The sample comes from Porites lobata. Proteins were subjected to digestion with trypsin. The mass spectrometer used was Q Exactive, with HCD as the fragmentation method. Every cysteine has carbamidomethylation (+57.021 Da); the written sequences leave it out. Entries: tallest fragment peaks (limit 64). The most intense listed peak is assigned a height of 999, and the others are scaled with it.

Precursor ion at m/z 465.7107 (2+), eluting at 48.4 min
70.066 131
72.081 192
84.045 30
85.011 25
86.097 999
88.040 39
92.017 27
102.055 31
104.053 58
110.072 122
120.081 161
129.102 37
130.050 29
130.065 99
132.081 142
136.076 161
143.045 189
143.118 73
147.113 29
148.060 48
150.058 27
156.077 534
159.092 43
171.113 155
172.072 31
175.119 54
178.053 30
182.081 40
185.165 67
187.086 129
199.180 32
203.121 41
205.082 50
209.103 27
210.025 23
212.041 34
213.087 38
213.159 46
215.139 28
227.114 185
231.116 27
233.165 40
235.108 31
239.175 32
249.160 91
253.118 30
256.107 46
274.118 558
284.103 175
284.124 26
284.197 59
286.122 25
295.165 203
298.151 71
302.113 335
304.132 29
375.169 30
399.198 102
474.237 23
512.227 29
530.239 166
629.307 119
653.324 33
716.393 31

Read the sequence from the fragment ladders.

Precursor m/z 465.7107 at 2+ works out to 929.407 Da neutral mass.

y-ion ladder, read starting at the C-terminus, from H2O plus a proton (19.018):
y1 156.077: +137.059 = H
y2 227.114: +71.037 = A
y3 298.151: +71.037 = A
y4 399.198: +101.047 = T
y5 530.239: +131.041 = M
y6 629.307: +99.068 = V
Going from the last y ion to the whole peptide (MH+): 301.11 = a gap that fits D + W (order open)

What the steps support is <301.11>VMTAAH; they leave the rest open.

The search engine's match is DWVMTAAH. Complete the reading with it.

- DW: calculated 301.106, observed 301.11
Calculated mass 929.407 Da; observed 929.407 Da.

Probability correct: 99%
Peak annotations: a2 at 274.118; y1 at 156.077; b2 at 302.113; imm V at 72.081; y2 at 227.114; b2-H2O at 284.103; y5 at 530.239; imm H at 110.072; y6 at 629.307; y4 at 399.198; y3 at 298.151; imm M at 104.053; imm W at 159.092; int. VM-CO at 203.121; a1 at 88.040; int. MTAA at 375.169; int. MTA at 304.132; y5-H2O at 512.227; y2-H2O at 209.103; int. VM at 231.116; int. MTA-H2O at 286.122